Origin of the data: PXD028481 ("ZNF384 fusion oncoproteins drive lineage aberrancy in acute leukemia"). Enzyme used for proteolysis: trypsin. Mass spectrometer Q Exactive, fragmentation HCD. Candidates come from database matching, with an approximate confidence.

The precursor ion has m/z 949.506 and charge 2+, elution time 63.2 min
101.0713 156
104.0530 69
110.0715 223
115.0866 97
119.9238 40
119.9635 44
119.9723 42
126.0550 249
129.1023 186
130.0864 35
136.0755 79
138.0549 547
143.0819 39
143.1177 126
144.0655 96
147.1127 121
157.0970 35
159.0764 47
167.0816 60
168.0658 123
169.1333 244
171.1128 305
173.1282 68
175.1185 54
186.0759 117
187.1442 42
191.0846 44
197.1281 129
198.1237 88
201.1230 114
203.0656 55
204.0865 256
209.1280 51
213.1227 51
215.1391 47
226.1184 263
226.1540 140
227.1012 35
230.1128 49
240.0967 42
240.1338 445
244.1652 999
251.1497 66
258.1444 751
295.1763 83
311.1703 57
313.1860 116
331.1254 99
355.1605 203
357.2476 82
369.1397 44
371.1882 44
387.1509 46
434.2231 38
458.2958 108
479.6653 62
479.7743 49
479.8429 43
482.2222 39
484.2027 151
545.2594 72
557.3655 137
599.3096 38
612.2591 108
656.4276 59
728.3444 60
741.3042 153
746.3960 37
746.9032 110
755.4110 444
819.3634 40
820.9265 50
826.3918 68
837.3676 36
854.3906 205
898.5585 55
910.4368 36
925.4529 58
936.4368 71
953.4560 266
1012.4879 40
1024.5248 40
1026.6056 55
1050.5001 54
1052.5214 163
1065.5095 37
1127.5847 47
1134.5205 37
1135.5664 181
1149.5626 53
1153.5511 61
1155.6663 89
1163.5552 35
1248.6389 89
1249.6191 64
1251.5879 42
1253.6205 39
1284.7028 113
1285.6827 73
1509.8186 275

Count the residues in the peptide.
17 residues in total.

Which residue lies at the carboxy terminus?
The residue is lysine (K).

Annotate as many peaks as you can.
101.0713 = imm(Q); 104.0530 = imm(M); 129.1023 = y1-H2O; 130.0864 = y1-NH3; 143.1177 = a2; 147.1127 = y1; 171.1128 = b2; 226.1540 = y2-H2O; 240.1338 = b3-H2O; 244.1652 = y2; 258.1444 = b3; 355.1605 = internal-PQE; 357.2476 = y3; 369.1397 = internal-QEE-H2O; 387.1509 = internal-QEE; 458.2958 = y4; 484.2027 = internal-PQEE; 557.3655 = y5; 612.2591 = internal-PQEEQ; 656.4276 = y6; 741.3042 = internal-PQEEQE; 746.9032 = y13-NH3++; 755.4110 = y13++; 820.9265 = y14++; 898.5585 = y8; 1155.6663 = y10; 1284.7028 = y11; 1509.8186 = y13

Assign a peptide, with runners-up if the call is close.
VASMPQEEQELVVTIPK - 99%